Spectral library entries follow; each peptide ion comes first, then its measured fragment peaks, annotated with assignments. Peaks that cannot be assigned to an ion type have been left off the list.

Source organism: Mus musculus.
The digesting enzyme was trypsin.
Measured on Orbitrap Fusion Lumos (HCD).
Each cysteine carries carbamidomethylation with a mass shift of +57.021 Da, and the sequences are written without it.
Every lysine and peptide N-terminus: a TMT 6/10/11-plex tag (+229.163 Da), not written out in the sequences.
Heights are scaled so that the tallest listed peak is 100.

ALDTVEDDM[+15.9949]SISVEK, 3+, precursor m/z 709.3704
173.128 4 int. TV-CO
201.123 4 int. TV
207.080 2 int. M[+15.9949]S-CO
217.064 5 int. M[+15.9949]S-H2O
227.066 3 int. ED-H2O
229.118 2 int. LD
230.170 17 cleaved tag
235.075 2 int. M[+15.9949]S
245.076 2 int. ED
263.069 5 int. DM[+15.9949]
273.212 2 a1
301.207 7 b1
342.093 6 int. EDD-H2O
360.104 5 int. EDD
376.276 33 y1
378.096 3 int. DDM[+15.9949]
414.291 8 b2
487.308 6 y2-H2O
505.318 54 y2
529.318 32 b3
602.371 3 a4
604.386 24 y3
612.355 9 b4-H2O
630.366 46 b4
673.410 2 y4-H2O
691.418 100 y4
701.439 11 a5
711.423 11 b5-H2O
729.434 58 b5
804.502 11 y5
830.482 8 a6
858.477 36 b6
891.534 12 y6
955.492 2 b7-H2O
973.503 24 b7
1070.519 8 b8-H2O
1088.530 49 b8
1171.567 5 b9-CH4SO
1235.566 4 b9
1258.598 3 b10-CH4SO
1304.587 9 b10-H2O
1322.596 4 b10
Certainty: 99%

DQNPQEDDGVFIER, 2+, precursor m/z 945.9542
120.081 18 Imm-F
158.092 10 y1-NH3
175.119 39 y1
212.103 9 int. NP
226.119 10 int. PQ
230.170 41 cleaved tag
287.135 8 y2-NH3
304.161 11 y2
345.197 39 b1
445.262 16 a2
473.256 29 b2
559.304 26 a3
587.299 64 b3
720.405 100 y6
812.411 14 b5
835.431 38 y7
937.441 31 p-NH3 2+
1056.478 23 b7
1171.507 22 b8
1207.565 12 y10
1211.500 10 b9-NH3
1228.531 24 b9
1304.612 61 y11
1327.594 17 b10
1418.650 11 y12
1529.693 13 y13-NH3
1546.711 14 y13
Certainty: 99%

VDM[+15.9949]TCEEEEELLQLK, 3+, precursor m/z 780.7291
133.043 4 Imm-C(cam)
215.139 3 int. EL-CO
230.170 23 cleaved tag
231.097 6 int. EE-CO
241.082 30 int. EE-H2O
242.150 7 int. LQ
243.134 3 int. EL
259.092 35 int. EE
290.080 4 int. CE
301.244 3 a1
329.238 6 b1
370.124 15 int. EEE-H2O
376.275 100 y1
388.135 10 int. EEE
419.123 4 int. CEE
444.265 15 b2
489.360 65 y2
591.301 12 b3
599.409 6 y3-H2O
600.392 18 y3-NH3
617.418 64 y3
628.350 4 b4-CH4SO
664.351 5 a4
674.338 4 b4-H2O
692.348 30 b4
730.502 39 y4
788.382 4 b5-CH4SO
824.384 4 a5
843.586 12 y5
852.378 38 b5
917.423 11 b6-CH4SO
953.425 7 a6
972.627 4 y6
981.420 43 b6
1046.465 15 b7-CH4SO
1082.467 4 a7
1083.470 5 a7 iso1
1110.463 36 b7
1175.507 9 b8-CH4SO
1176.509 10 b8-CH4SO iso1
1239.506 23 b8
1304.551 5 b9-CH4SO
1305.553 7 b9-CH4SO iso1
1368.546 6 b9
1369.550 9 b9 iso1
1433.592 10 b10-CH4SO
1434.597 14 b10-CH4SO iso1
1497.589 13 b10
1498.593 19 b10 iso1
Certainty: 99%